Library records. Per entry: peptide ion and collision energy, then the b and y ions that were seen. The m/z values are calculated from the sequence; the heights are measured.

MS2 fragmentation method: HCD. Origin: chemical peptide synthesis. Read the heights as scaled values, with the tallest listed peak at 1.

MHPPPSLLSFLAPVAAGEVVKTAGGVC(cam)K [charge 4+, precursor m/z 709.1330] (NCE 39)
147.113 [0.388] (y(1))
269.107 [0.664] (b(2))
307.143 [0.867] (y(2))
340.195 [0.113] (y(10)^3)
366.159 [0.146] (b(3))
380.694 [0.071] (b(7)^2)
406.212 [0.077] (y(3))
437.236 [0.087] (b(8)^2)
463.233 [0.182] (y(4))
480.752 [0.144] (b(9)^2)
514.948 [0.138] (y(16)^3)
520.255 [0.290] (y(5))
554.286 [0.053] (b(10)^2)
591.292 [0.316] (y(6))
602.821 [0.169] (y(12)^2)
625.345 [0.121] (y(19)^3)
638.340 [0.252] (y(13)^2)
646.347 [0.047] (b(12)^2)
647.297 [0.263] (b(6))
673.858 [0.813] (y(14)^2)
692.340 [0.625] (y(7))
723.393 [0.370] (y(15)^2)
760.381 [0.646] (b(7))
771.919 [1.000] (y(16)^2)
807.438 [0.351] (y(17)^2)
820.435 [0.606] (y(8))
873.465 [0.197] (b(8))
919.503 [0.491] (y(9))
960.497 [0.251] (b(9))
1018.571 [0.269] (y(10))
1107.566 [0.235] (b(10))
1147.614 [0.099] (y(11))
1204.635 [0.360] (y(12))
1275.673 [0.282] (y(13))
1346.710 [0.279] (y(14))
1445.778 [0.086] (y(15))
1542.831 [0.078] (y(16))

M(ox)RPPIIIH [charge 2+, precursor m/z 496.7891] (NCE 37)
156.077 [1.000] (y(1))
249.628 [0.031] (b(4)^2)
269.161 [0.145] (y(2))
296.694 [0.004] (y(5)^2)
304.144 [0.060] (b(2))
306.170 [0.010] (b(5)^2)
345.221 [0.013] (y(6)^2)
382.245 [0.014] (y(3))
401.197 [0.016] (b(3))
423.271 [0.005] (y(7)^2)
592.382 [0.010] (y(5))
611.333 [0.247] (b(5))
689.434 [0.051] (y(6))
724.417 [0.256] (b(6))
837.502 [0.080] (b(7))

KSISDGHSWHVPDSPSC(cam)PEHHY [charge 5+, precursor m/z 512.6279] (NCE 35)
182.081 [1.000] (y(1))
216.134 [0.031] (b(2))
319.140 [0.339] (y(2))
329.218 [0.012] (b(3))
341.651 [0.210] (y(5)^2)
342.808 [0.007] (y(8)^3)
363.182 [0.021] (b(7)^2)
379.181 [0.062] (b(10)^3)
406.698 [0.023] (b(8)^2)
416.250 [0.007] (b(4))
421.666 [0.038] (y(6)^2)
442.512 [0.079] (y(11)^3)
456.199 [0.169] (y(3))
465.182 [0.012] (y(7)^2)
482.897 [0.048] (b(13)^3)
499.738 [0.015] (b(9)^2)
511.908 [0.102] (b(14)^3)
513.709 [0.102] (y(8)^2)
531.277 [0.051] (b(5))
544.258 [0.018] (b(15)^3)
557.225 [0.078] (y(9)^2)
568.268 [0.208] (b(10)^2)
585.242 [0.047] (y(4))
588.299 [0.012] (b(6))
614.738 [0.019] (y(10)^2)
617.802 [0.115] (b(11)^2)
663.264 [0.082] (y(11)^2)
682.294 [0.278] (y(5))
723.842 [0.029] (b(13)^2)
725.358 [0.024] (b(7))
767.358 [0.053] (b(14)^2)
812.390 [0.019] (b(8))
842.325 [0.024] (y(6))
929.357 [0.030] (y(7))
998.469 [0.041] (b(9))
1026.410 [0.045] (y(8))
1113.442 [0.012] (y(9))

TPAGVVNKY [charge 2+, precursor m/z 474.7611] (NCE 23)
182.081 [0.131] (y(1))
199.108 [0.241] (b(2))
270.145 [0.155] (b(3))
310.176 [0.066] (y(2))
311.682 [0.011] (y(5)^2)
327.166 [0.058] (b(4))
375.711 [0.184] (y(7)^2)
384.224 [0.077] (b(8)^2)
424.237 [1.000] (y(8)^2)
426.235 [0.165] (b(5))
523.287 [0.189] (y(4))
525.303 [0.106] (b(6))
622.356 [0.073] (y(5))
639.346 [0.086] (b(7))
679.377 [0.274] (y(6))
750.414 [0.422] (y(7))
767.441 [0.112] (b(8))
847.467 [0.060] (y(8))

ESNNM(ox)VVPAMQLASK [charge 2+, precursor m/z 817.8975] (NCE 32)
147.113 [0.035] (y(1))
217.082 [0.007] (b(2))
234.145 [0.071] (y(2))
305.182 [0.067] (y(3))
331.125 [0.009] (b(3))
418.266 [0.079] (y(4))
423.231 [0.014] (y(8)^2)
445.168 [0.028] (b(4))
546.325 [0.050] (y(5))
592.203 [0.065] (b(5))
677.365 [0.066] (y(6))
691.272 [0.036] (b(6))
709.860 [0.009] (y(13)^2)
748.402 [0.034] (y(7))
790.340 [0.025] (b(7))
845.455 [1.000] (y(8))
944.523 [0.320] (y(9))
1043.592 [0.139] (y(10))
1190.627 [0.032] (y(11))
1304.670 [0.011] (y(12))

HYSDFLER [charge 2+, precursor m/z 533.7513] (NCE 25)
175.119 [0.164] (y(1))
301.130 [1.000] (b(2))
304.162 [0.017] (y(2))
382.174 [0.004] (b(6)^2)
388.162 [0.035] (b(3))
417.246 [0.016] (y(3))
446.695 [0.002] (b(7)^2)
465.222 [0.018] (y(7)^2)
503.188 [0.134] (b(4))
564.314 [0.240] (y(4))
650.257 [0.023] (b(5))
679.341 [0.068] (y(5))
763.341 [0.032] (b(6))
766.373 [0.901] (y(6))
892.384 [0.052] (b(7))
929.436 [0.599] (y(7))

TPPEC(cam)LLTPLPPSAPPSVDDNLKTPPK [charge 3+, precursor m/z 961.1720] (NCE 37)
147.113 [0.058] (y(1))
171.113 [0.178] (y(3)^2)
199.108 [0.127] (b(2))
244.166 [0.404] (y(2))
296.160 [0.044] (b(3))
341.218 [1.000] (y(3))
342.226 [0.105] (y(6)^2)
399.248 [0.009] (y(7)^2)
425.203 [0.038] (b(4))
442.266 [0.114] (y(4))
570.361 [0.026] (y(5))
585.234 [0.062] (b(5))
655.851 [0.049] (y(12)^2)
698.318 [0.146] (b(6))
704.378 [0.178] (y(13)^2)
783.412 [0.066] (y(15)^2)
797.488 [0.050] (y(7))
811.402 [0.318] (b(7))
831.938 [0.009] (y(16)^2)
880.465 [0.074] (y(17)^2)
912.450 [0.151] (b(8))
1009.502 [0.029] (b(9))
1027.542 [0.036] (y(9))
1122.586 [0.108] (b(10))
1126.610 [0.016] (y(10))
1213.642 [0.031] (y(11))
1310.695 [0.085] (y(12))
1319.675 [0.010] (b(25)^2)
1390.731 [0.012] (y(26)^2)
1407.748 [0.110] (y(13))
1478.785 [0.010] (y(14))
1565.817 [0.010] (y(15))
1662.870 [0.020] (y(16))
1759.922 [0.013] (y(17))

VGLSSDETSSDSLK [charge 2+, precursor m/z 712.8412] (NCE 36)
147.113 [0.205] (y(1))
157.097 [0.284] (b(2))
260.197 [0.119] (y(2))
270.181 [0.169] (b(3))
347.229 [0.400] (y(3))
357.213 [0.070] (b(4))
462.256 [0.193] (y(4))
549.288 [0.295] (y(5))
636.320 [0.448] (y(6))
737.368 [0.566] (y(7))
866.410 [0.402] (y(8))
963.427 [0.062] (b(10))
981.437 [0.465] (y(9))
1068.469 [0.644] (y(10))
1155.501 [1.000] (y(11))
1165.485 [0.031] (b(12))
1268.585 [0.061] (y(12))
1325.607 [0.245] (y(13))